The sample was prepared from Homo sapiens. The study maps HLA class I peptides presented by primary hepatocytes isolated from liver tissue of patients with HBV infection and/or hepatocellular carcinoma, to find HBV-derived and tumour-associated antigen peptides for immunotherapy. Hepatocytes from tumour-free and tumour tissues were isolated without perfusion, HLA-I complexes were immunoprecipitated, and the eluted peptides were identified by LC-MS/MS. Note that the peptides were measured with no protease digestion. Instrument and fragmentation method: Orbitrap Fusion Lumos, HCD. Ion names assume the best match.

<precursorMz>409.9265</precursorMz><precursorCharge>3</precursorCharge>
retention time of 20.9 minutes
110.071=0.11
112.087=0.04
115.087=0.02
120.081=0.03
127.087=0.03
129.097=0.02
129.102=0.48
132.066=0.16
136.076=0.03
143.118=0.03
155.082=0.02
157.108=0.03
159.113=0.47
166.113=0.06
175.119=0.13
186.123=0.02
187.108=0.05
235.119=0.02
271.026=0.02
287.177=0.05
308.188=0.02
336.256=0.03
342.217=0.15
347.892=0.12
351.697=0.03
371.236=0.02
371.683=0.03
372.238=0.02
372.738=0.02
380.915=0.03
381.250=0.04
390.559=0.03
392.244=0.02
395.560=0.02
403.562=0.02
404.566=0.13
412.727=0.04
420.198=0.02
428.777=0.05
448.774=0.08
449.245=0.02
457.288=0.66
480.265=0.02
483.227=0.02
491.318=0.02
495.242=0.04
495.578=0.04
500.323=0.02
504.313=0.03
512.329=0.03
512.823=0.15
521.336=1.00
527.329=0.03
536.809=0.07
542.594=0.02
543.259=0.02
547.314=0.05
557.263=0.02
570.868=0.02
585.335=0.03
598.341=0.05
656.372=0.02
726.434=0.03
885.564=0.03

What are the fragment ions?
112.087 -> Imm-R-NH3, 157.108 -> y(1)-H2O, 159.113 -> a(2), 175.119 -> y(1), 186.123 -> int. KG, 187.108 -> b(2), 308.188 -> y(5)^2, 347.892 -> y(9)^3, 372.238 -> y(6)^2, 380.915 -> y(10)^3, 428.777 -> y(7)^2, 448.774 -> y(8)-NH3^2, 457.288 -> y(8)^2, 512.823 -> y(9)-NH3^2, 521.336 -> y(9)^2, 527.329 -> b(10)^2, 570.868 -> y(10)^2, 598.341 -> y(5)-NH3, 726.434 -> y(6)-NH3

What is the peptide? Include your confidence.
SVKGIKGRLNR (prob. 0.99)